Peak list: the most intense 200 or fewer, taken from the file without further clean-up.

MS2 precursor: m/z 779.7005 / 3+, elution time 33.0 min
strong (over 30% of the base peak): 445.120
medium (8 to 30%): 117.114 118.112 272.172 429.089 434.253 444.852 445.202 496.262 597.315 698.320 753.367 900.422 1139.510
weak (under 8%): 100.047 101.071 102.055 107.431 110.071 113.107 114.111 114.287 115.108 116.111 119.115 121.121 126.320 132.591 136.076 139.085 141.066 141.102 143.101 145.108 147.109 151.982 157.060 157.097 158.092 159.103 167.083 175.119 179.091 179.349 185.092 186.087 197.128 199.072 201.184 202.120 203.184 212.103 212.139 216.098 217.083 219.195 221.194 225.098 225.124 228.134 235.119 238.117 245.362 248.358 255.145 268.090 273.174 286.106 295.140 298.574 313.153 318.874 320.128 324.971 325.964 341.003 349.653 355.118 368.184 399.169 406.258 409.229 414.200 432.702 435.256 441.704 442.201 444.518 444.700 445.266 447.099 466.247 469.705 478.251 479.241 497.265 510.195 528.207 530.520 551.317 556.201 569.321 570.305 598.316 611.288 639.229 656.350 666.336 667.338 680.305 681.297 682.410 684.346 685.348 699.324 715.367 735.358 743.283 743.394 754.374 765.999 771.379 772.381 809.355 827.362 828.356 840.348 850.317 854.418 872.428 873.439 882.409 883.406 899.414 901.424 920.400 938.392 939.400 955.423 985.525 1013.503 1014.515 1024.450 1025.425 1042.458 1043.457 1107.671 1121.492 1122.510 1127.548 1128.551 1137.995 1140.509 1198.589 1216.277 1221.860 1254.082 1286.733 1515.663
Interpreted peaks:
* 175.119 = y1
* 272.172 = y2
* 409.229 = y3
* 496.262 = y4
* 611.288 = y5
* 698.320 = y6
* 827.362 = y7
* 955.423 = y8
* 1042.458 = y9
* 1139.510 = y10
* 434.253 = b1
* 597.315 = b2
* 684.346 = b3
* 771.379 = b4
* 900.422 = b5
* 1013.503 = b6
* 1127.548 = b7
* 1198.589 = b8
* 158.092 = y1-NH3
* 255.145 = y2-NH3
* 478.251 = y4-H2O
* 479.241 = y4-NH3
* 680.305 = y6-H2O
* 681.297 = y6-NH3
* 809.355 = y7-H2O
* 938.392 = y8-NH3
* 469.705 = y8-NH3++
* 1024.450 = y9-H2O
* 1025.425 = y9-NH3
* 1121.492 = y10-H2O
* 666.336 = b3-H2O
* 753.367 = b4-H2O
* 882.409 = b5-H2O
* 406.258 = a1
* 569.321 = a2
* 656.350 = a3
* 743.394 = a4
* 872.428 = a5
* 985.525 = a6
* 157.097 = internal PS-CO
* 167.083 = internal PS-H2O
* 185.092 = internal PS
* 186.087 = internal NA
* 199.072 = internal SE-H2O
* 216.098 = internal SQ
* 217.083 = internal SE
* 225.098 = internal SH
* 228.134 = internal LN
* 235.119 = internal HP
* 295.140 = internal PSQ-H2O
* 313.153 = internal PSQ
* 101.071 = Q immonium
* 102.055 = E immonium
* 110.071 = H immonium
* 136.076 = Y immonium
* 113.107 = tag reporter
* 114.111 = tag reporter
* 115.108 = tag reporter
* 116.111 = tag reporter
* 117.114 = tag reporter
* 118.112 = tag reporter
* 119.115 = tag reporter
* 121.121 = tag reporter
* 273.174 = y2 isotope
* 435.256 = b1 isotope
* 497.265 = y4 isotope
* 598.316 = b2 isotope
* 667.338 = b3-H2O isotope
* 685.348 = b3 isotope
* 699.324 = y6 isotope
* 754.374 = b4-H2O isotope
* 772.381 = b4 isotope
* 828.356 = y7 isotope
* 873.439 = a5 isotope
* 883.406 = b5-H2O isotope
* 901.424 = b5 isotope
* 939.400 = y8-NH3 isotope
* 1014.515 = b6 isotope
* 1043.457 = y9 isotope
* 1122.510 = y10-H2O isotope
* 1128.551 = b7 isotope
* 1140.509 = y10 isotope
First choice: (itraq8)-EYSSELNAPSQESDSHPR
ID confidence: near certain, 99%
Competing matches: none close
PTMs: an iTRAQ 8-plex tag on the N-terminus | Molecular formula: C90[13C]7H149N28[15N]O38 | Precursor mass error: -1.1 ppm | Explained intensity: 64% | Backbone bonds with an ion: 17 of 17 | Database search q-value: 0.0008 | Precursor neutral mass: 2336.080 Da

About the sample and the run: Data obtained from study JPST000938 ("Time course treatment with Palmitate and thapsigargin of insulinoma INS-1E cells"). The specimen is from Rattus rattus. Proteolysis was carried out with trypsin. How were the spectra acquired? On LTQ Orbitrap Velos, using HCD.